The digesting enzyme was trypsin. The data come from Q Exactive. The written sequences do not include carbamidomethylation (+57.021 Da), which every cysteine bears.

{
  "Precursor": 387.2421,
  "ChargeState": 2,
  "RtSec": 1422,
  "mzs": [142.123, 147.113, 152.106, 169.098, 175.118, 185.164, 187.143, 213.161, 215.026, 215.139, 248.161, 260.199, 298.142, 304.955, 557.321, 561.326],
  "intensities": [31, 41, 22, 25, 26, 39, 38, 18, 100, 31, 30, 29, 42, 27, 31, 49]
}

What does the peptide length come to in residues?
It contains 7 residues.

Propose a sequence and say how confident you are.
IVALETK (90%)

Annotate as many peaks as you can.
147.113: y1; 185.164: a2; 213.161: b2; 248.161: y2; 561.326: y5

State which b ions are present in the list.
b2.